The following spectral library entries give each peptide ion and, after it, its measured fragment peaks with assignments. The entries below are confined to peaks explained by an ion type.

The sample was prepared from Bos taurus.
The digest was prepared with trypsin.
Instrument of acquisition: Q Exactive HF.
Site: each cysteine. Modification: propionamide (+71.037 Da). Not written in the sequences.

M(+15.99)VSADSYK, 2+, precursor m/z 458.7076
72.081: 25 (immonium V), 84.081: 23 (immonium K-17), 104.053: 7 (immonium M), 129.103: 40 (y1-18),
130.087: 8 (y1-17), 136.075: 23 (immonium Y), 147.113: 36 (y1), 219.116: 100 (a2),
247.111: 11 (b2), 310.176: 8 (y2), 397.208: 20 (y3), 426.708: 43 (precursor-64^2),
583.268: 11 (y5), 670.301: 44 (y6)
Certainty: very high

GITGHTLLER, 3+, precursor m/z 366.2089
84.045: 10 (immonium E-18), 86.097: 84 (immonium L/I), 102.056: 3 (immonium E), 110.071: 36 (immonium H),
112.087: 3 (immonium R-17), 143.118: 100 (a2), 153.102: 3 (b2-18), 171.113: 16 (b2),
175.119: 19 (y1), 195.088: 7 (int(GH)), 239.114: 3 (int(HT)), 278.123: 4 (int(TGH-18)),
296.136: 9 (int(TGH)), 375.715: 32 (y6-18^2), 384.721: 21 (y6^2), 397.181: 4 (int(TGHT)),
404.225: 8 (y7-18^2), 413.233: 6 (y7^2), 417.245: 9 (y3), 454.750: 12 (y8-18^2),
463.756: 19 (y8^2), 530.331: 16 (y4), 631.375: 29 (y5)
Certainty: very high

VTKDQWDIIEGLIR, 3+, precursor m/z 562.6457
159.092: 13 (immonium W), 173.129: 11 (a2), 175.119: 21 (y1), 201.123: 14 (b2),
230.149: 5 (int(TK)), 244.093: 7 (int(DQ)), 288.202: 7 (y2), 350.720: 5 (y6^2),
437.208: 9 (b7^2), 458.309: 62 (y4), 569.342: 6 (y5-18), 587.350: 100 (y5),
700.433: 63 (y6), 743.406: 5 (y12^2), 743.911: 6 (y12^2 13C), 758.387: 7 (b6),
793.928: 6 (y13^2), 813.516: 14 (y7), 856.383: 5 (b7-17), 873.407: 34 (b7),
928.543: 11 (y8), 986.499: 17 (b8)
Certainty: very high